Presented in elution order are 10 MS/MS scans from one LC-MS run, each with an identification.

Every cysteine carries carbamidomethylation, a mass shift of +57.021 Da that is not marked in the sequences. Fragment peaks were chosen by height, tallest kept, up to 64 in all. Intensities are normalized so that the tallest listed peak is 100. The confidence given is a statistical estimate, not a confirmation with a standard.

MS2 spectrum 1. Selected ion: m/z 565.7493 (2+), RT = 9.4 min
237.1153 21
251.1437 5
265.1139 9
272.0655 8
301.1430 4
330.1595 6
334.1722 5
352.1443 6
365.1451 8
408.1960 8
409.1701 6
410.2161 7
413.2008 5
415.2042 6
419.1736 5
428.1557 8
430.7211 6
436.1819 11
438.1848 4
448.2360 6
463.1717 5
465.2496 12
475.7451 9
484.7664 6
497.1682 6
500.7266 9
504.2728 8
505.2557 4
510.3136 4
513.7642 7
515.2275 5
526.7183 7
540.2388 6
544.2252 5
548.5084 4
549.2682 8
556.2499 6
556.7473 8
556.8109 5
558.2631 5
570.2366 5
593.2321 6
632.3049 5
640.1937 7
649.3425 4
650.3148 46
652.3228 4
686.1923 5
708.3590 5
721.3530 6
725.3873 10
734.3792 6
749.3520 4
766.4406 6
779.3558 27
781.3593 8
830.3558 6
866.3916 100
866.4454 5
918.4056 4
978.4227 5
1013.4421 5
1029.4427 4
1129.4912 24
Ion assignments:
y3+ +CEK	436.18
y4+ +L	549.27
y5+ +T	650.31
y6+ +E	779.36
y7+ +S	866.39
y8+ +Y	1029.44
y8++	515.23
b2+ +TY	265.11
b3+ +S	352.14
y5-H2O+	632.30
b4-H2O+	463.17
prec-H2O++	556.75
Putative peptide: TYSETLCEK
How sure: 99%

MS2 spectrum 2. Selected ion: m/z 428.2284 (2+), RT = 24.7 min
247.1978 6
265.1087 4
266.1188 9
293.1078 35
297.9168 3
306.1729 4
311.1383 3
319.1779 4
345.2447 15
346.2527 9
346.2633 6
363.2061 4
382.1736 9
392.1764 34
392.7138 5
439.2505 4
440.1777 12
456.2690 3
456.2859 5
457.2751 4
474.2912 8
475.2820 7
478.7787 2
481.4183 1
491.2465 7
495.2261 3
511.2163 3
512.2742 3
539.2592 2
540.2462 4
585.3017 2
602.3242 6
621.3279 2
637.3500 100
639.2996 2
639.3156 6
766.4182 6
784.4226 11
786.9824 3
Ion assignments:
y3+ +VVK	345.24
y4+ +E	474.29
y5+ +Y	637.35
y5++	319.18
y6+ +F	784.42
y6++	392.71
b3+ +AFY	382.17
b4+ +E	511.22
y4-H2O+	456.29
y6-H2O+	766.42
FY internal	311.14
YEV internal	392.18
FYE internal	440.18
YEVV internal	491.25
Putative peptide: AFYEVVK
How sure: 90%

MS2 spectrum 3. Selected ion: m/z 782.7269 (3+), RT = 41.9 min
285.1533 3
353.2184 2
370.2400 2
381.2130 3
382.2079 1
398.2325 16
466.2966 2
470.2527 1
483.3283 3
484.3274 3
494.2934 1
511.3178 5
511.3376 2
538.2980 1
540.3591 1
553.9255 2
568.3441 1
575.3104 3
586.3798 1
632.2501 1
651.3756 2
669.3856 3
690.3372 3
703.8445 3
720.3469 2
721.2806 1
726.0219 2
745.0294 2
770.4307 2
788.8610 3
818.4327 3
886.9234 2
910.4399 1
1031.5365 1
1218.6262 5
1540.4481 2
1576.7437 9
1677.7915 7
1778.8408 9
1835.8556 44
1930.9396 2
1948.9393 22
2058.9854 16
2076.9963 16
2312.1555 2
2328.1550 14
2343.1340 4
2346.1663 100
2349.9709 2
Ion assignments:
y5+	575.31
y6+ +D	690.34
y7+ +K	818.43
y11+	1218.63
y15+	1576.74
y15++	788.86
y16+ +T	1677.79
y17+ +T	1778.84
y18+ +G	1835.86
y19+ +L	1948.94
y20+ +Q	2077.00
y21+++ +V	726.02
y22+++ +G	745.03
b4+	398.23
b5+ +L	511.32
b6+ +G	568.34
b7+ +T	669.39
b8+ +T	770.43
y19-H2O+	1930.94
y20-H2O+	2058.99
b4-NH3+	381.21
b5-NH3+	494.29
b7-H2O+	651.38
a4+	370.24
a5+	483.33
prec+	2346.17
GVQ internal	285.15
Putative peptide: IGVQLGTTGDADATEVKDATVER
How sure: 90%

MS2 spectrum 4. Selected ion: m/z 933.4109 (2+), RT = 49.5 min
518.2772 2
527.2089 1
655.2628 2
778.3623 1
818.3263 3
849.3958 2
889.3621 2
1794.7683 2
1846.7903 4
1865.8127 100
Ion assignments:
y4+	518.28
y6+ +ME	778.36
y7+ +A	849.40
y15+	1794.77
b5+	527.21
b6+ +Q	655.26
b7+ +Y	818.33
b8+ +A	889.36
prec+	1865.81
Putative peptide: APNDEQYAQAMEELEK
How sure: 90%

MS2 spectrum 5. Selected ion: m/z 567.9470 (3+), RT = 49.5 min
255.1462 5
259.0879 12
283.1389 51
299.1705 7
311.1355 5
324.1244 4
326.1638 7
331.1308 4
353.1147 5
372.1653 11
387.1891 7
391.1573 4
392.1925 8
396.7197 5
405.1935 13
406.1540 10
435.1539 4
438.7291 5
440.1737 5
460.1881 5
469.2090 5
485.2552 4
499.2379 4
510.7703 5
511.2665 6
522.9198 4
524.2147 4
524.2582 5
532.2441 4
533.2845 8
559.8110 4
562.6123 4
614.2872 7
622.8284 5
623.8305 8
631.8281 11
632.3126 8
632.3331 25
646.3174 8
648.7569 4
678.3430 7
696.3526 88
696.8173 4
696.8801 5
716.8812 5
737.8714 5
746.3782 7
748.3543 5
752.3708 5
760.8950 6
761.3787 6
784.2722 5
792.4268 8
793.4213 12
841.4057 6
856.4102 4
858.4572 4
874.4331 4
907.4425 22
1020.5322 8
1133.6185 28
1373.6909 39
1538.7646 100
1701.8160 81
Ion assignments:
y6+	792.43
y6++	396.72
y8+ +ID	1020.53
y8++	510.77
y9+ +L	1133.62
y10++ +E	631.83
y11++ +E	696.35
y12+ +F	1538.76
b2+ +YF	311.14
b3+ +E	440.17
y10-H2O++	622.83
y11-H2O+	1373.69
y12-NH3++	761.38
a2+	283.14
prec+	1701.82
EE internal	259.09
FEE internal	406.15
EELI internal	485.26
Putative peptide: YFEELIDEMKTKR
How sure: 99%

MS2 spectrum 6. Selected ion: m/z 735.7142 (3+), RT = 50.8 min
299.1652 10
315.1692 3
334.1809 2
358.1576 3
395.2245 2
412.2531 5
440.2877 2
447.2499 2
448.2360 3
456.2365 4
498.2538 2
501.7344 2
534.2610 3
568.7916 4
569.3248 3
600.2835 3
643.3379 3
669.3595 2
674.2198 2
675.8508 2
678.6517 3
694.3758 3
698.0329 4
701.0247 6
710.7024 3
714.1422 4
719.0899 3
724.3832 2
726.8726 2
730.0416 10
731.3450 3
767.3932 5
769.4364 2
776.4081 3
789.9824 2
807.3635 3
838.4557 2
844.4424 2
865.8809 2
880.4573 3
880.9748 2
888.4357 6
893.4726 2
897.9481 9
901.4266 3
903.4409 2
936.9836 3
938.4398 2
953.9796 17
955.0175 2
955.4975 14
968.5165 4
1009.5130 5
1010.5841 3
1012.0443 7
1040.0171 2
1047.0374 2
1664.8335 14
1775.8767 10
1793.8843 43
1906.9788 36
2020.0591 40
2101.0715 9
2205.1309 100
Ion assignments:
y8+	893.47
y10++ +KD	568.79
y12++ +VD	675.85
y15+ +NVT	1664.83
y16+ +E	1793.88
y17+ +L	1906.98
y17++	953.98
y18+ +L	2020.06
b4+	412.25
b17++	936.98
y3-H2O+	315.17
y14-NH3++	767.39
y16-H2O+	1775.88
y16-H2O++	888.44
b4-NH3+	395.22
prec-NH3+++	730.04
prec+	2205.13
Putative peptide: NALLENVTVDKDGKIDFADK
How sure: 90%

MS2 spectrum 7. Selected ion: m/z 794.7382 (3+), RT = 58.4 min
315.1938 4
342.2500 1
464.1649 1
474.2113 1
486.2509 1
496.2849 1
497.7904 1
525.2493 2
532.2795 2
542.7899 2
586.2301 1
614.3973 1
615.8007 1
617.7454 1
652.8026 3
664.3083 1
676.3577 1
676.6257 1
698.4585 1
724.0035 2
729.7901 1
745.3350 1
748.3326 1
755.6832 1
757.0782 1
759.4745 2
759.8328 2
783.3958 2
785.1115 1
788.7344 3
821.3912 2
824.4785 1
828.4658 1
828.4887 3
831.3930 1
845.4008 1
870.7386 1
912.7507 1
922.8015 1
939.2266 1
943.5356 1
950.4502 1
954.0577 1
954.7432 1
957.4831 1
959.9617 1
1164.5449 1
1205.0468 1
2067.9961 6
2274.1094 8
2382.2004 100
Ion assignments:
y8+	828.49
b5+	532.28
b9+	950.45
b10++ +V	525.25
b11+ +D	1164.54
b12++ +Y	664.31
b19+	2068.00
prec-H2O+++	788.73
prec+	2382.20
Putative peptide: [-17.0265]-QVAIHSAEMVDYLNNTGKIPAK
How sure: 90%

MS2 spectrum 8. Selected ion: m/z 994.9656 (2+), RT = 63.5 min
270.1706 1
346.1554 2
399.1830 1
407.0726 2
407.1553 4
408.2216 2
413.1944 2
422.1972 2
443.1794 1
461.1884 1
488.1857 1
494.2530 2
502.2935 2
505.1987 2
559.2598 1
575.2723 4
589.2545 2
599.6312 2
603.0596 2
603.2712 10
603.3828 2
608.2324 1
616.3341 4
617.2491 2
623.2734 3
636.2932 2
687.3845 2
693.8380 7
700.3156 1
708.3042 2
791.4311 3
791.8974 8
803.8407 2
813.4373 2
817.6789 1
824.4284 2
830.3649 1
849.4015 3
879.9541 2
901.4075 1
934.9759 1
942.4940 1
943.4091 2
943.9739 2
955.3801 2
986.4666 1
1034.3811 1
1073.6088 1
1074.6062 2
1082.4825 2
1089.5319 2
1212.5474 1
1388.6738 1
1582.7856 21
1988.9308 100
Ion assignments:
y4+	502.29
y5+ +N	616.33
y6+ +A	687.38
y9+ +ECL	1089.53
y12++ +PEA	693.84
y14+ +PV	1582.79
y14++	791.90
y15++ +D	849.40
b4+	407.16
b6+ +PV	603.27
y8-H2O+	942.49
prec-NH3++	986.47
prec+	1988.93
Putative peptide: YAGDPVPEAECLANVVER
How sure: 90%

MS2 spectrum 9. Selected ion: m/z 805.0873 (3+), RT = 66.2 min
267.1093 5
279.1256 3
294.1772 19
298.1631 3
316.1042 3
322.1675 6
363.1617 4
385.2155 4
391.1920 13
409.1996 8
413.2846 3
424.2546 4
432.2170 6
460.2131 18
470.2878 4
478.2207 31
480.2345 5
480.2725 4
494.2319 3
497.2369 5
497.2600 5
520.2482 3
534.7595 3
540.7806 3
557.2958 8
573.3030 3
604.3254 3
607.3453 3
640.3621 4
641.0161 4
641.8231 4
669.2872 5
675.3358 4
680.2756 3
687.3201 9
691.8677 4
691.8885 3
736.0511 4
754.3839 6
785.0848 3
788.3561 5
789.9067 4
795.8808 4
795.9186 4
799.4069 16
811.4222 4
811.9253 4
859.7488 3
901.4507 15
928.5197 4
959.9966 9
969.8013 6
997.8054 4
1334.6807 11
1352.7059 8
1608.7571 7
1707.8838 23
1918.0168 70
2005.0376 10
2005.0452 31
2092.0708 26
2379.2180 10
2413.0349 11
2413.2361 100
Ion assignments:
y3+ +THK	385.22
y6+ +CAA	687.32
y8+ +TL	901.45
y13++	754.38
y15+ +SL	1707.88
y17+ +PL	1918.02
y18+ +S	2005.05
y19+ +S	2092.07
b4-H2O+	391.19
b12-H2O++	641.82
a3+	294.18
prec-NH3+++	799.41
prec+	2413.24
HE internal	267.11
HEQV internal	494.23
Putative peptide: [-17.0265]-QPLSSPLSLHEQVITLCAATHK
How sure: 90%

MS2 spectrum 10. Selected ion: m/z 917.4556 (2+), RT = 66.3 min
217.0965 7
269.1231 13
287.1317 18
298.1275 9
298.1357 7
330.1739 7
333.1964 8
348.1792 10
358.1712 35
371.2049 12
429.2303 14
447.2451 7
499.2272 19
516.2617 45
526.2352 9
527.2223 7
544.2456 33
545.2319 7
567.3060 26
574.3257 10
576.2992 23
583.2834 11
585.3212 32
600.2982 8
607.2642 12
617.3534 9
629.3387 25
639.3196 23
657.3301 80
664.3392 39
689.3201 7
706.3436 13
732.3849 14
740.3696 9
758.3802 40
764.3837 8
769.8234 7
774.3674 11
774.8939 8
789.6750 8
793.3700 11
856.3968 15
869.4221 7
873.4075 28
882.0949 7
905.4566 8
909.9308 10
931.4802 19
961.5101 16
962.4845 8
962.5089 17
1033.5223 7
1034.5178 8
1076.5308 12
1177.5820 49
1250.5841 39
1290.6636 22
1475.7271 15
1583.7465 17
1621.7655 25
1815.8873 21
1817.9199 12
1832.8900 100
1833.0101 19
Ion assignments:
y5+	664.34
y8+ +PTV	961.51
y9+ +D	1076.53
y10+ +T	1177.58
y11+ +L	1290.66
b3+ +ASQ	287.13
b4+ +A	358.17
b5+ +W	544.25
b6+ +L	657.33
b7+ +T	758.38
b8+ +D	873.41
y3-NH3+	371.20
b3-H2O+	269.12
b5-H2O+	526.24
b5-NH3+	527.22
b6-H2O+	639.32
b7-H2O+	740.37
a4+	330.17
a6+	629.34
y8+ isotope	962.51
Putative peptide: ASQAWLTDPTVFEVNR
How sure: 90%

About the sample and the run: Digestion of the proteins employed trypsin.